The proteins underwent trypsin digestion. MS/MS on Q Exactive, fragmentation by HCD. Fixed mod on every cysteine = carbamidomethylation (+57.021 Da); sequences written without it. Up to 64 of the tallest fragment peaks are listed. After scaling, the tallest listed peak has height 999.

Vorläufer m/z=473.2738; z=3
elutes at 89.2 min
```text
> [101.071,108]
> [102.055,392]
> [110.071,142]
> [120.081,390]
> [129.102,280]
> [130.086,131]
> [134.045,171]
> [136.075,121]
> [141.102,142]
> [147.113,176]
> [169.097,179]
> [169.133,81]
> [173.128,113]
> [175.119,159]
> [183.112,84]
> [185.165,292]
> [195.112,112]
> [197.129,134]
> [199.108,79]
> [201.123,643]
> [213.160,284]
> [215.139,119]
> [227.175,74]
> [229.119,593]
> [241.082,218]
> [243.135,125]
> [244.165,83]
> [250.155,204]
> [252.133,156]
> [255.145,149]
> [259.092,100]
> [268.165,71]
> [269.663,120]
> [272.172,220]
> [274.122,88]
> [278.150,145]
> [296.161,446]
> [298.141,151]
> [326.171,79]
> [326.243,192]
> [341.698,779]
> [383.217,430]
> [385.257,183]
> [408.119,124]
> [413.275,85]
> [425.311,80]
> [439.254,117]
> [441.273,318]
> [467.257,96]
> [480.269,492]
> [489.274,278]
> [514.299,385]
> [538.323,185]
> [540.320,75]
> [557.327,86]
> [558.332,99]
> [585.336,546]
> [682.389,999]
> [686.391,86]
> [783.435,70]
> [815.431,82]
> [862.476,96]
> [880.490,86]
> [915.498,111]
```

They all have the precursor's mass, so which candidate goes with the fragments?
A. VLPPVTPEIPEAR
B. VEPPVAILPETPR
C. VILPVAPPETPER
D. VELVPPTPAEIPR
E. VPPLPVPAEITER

D fits best. Counting the matched b and y ions gives 3 for A, 4 for B, 3 for C, 13 for D and 3 for E.

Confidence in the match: 99%
Explained peaks: 102.055 immonium E, 141.102 int(PA-CO), 169.097 int(PA), 169.133 int(VP-CO), 175.119 y1, 185.165 int(LV-CO), 195.112 int(PP), 197.129 int(VP), 199.108 int(PT), 201.123 a2, 213.160 int(LV), 215.139 int(EL-CO), 229.119 b2, 243.135 int(EL), 255.145 y2-NH3, 272.172 y2, 278.150 int(PPT-H2O), 296.161 int(PPT), 298.141 int(PAE), 341.698 y6^2, 383.217 y7-H2O^2, 385.257 y3, 413.275 a4, 439.254 int(ELVP), 441.273 b4, 480.269 y9-H2O^2, 489.274 y9^2, 514.299 y4, 538.323 b5, 585.336 y5, 682.389 y6, 783.435 y7, 862.476 y8-H2O, 880.490 y8